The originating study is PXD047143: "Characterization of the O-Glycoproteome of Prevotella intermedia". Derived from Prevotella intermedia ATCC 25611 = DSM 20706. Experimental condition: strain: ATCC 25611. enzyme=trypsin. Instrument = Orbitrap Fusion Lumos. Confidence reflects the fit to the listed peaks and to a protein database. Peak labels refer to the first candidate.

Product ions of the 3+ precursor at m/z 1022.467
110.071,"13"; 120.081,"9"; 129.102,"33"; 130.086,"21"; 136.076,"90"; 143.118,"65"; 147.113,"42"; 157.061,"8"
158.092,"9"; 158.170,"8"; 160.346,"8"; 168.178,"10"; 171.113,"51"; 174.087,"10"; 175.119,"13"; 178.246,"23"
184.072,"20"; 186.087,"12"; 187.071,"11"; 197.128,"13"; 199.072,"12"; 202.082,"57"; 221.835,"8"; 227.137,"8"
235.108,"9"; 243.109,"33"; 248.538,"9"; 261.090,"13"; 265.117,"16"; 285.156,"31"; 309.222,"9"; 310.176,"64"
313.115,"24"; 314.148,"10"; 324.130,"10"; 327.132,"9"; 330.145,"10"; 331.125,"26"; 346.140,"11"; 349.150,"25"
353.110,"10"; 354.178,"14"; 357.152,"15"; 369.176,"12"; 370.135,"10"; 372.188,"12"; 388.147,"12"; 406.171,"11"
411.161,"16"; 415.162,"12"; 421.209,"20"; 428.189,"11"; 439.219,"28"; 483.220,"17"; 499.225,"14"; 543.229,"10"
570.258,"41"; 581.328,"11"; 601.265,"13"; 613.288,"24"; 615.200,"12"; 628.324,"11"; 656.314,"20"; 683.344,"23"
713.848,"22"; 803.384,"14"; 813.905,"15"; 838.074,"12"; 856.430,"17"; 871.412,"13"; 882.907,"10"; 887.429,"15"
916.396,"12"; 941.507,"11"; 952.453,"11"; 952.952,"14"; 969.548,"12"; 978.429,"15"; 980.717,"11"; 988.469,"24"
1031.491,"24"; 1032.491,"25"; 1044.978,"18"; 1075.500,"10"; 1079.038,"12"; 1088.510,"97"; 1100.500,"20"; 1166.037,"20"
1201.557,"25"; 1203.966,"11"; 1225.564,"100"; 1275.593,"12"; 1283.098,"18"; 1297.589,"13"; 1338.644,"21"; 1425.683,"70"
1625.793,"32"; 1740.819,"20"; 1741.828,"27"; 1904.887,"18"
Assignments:
H immonium: 110.071
F immonium: 120.081
y1-H2O: 129.102
y1-NH3: 130.086
Y immonium: 136.076
a2: 143.118
y1: 147.113
int AN-CO: 158.092
b2: 171.113
int NS-CO: 174.087
int NS-H2O: 184.072
int AN: 186.087
int NS: 202.082
int YA: 235.108
int NQ: 243.109
int ME: 261.090
b3: 285.156
y2: 310.176
int NSE-H2O: 313.115
int ANQ: 314.148
int NSE: 331.125
int YAN: 349.150
b4-H2O: 354.178
int NQN: 357.152
b4: 372.188
y3-H2O: 421.209
int ANQN: 428.189
y3: 439.219
b5-H2O: 483.220
y4: 570.258
y11++: 613.288
y5: 683.344
y7: 887.429
y17++: 952.453
y17++ iso1: 952.952
y9: 1031.491
y9 iso1: 1032.491
y19++: 1044.978
y10: 1088.510
y20-NH3++: 1100.500
y21++: 1166.037
y22++: 1201.557
y11: 1225.564
y23++: 1283.098
y12: 1338.644
y13: 1425.683
y15: 1625.793
y16: 1740.819
y16 iso1: 1741.828
Proposed peptides:
- GINSEYANQNAYDSISIHGGSGFIMEYK: 0.99
Calculated mass: 3064.3873 Da
Explained intensity: 69%
Backbone bonds with an ion: 21 of 27
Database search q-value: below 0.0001
Order taken from the database: G1-I2, N8-Q9, N10-A11, S14-I15, G20-S21, G22-F23